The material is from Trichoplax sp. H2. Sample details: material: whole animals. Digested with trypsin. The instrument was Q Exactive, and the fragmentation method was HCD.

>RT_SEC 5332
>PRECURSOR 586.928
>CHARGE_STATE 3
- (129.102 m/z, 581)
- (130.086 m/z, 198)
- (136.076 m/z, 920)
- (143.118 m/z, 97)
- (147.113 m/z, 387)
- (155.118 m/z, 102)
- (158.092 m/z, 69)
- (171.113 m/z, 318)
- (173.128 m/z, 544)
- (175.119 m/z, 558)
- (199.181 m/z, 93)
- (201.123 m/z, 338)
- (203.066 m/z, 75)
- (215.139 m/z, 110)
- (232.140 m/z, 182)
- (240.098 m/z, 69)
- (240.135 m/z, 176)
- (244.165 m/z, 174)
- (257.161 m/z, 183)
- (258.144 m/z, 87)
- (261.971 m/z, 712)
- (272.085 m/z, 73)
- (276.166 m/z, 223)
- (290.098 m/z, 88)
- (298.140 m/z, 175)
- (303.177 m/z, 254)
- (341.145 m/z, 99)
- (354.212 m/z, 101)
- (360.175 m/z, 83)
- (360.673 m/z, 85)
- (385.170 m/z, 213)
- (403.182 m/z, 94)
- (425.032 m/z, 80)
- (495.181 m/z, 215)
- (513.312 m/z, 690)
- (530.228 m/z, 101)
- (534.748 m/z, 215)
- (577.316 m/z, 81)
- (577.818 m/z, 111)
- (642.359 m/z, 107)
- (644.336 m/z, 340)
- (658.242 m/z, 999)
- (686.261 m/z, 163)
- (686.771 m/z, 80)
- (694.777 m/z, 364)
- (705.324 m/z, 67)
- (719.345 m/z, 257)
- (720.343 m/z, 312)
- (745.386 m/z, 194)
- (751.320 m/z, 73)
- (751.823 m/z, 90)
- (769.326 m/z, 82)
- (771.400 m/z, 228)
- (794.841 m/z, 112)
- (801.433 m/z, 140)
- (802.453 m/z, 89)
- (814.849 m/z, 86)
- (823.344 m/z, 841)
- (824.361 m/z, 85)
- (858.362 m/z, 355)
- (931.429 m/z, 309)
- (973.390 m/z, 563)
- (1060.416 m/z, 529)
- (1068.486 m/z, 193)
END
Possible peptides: {"IGSIC(+57.02)C(+57.02)HC(+57.02)EEPIAGR": "99%"}
Molecular formula: C70H115N23O24S3
Theoretical neutral mass: 1757.7647 Da
Intensity explained: 35%
Bond coverage: 12 of 14
Protein match: LIM zinc-binding domain-containing protein (TRIADDRAFT_13161, B3S4G0)
Location: 237-251
Neutral mass: 1757.762 Da
Order not shown by the fragments: P11-I12
Assigned peaks: 143.118 [a2]; 158.092 [y1-NH3]; 171.113 [b2]; 175.119 [y1]; 232.140 [y2]; 240.135 [b3-H2O]; 257.161 [y5 2+]; 258.144 [b3]; 303.177 [y3]; 513.312 [y5]; 530.228 [y13 3+]; 534.748 [y9 2+]; 642.359 [y6]; 686.261 [y11-NH3 2+]; 694.777 [y11 2+]; 751.320 [y12 2+]; 751.823 [y12 2+ iso1]; 771.400 [y7]; 794.841 [y13 2+]; 823.344 [y14 2+]; 931.429 [y8]; 1068.486 [y9]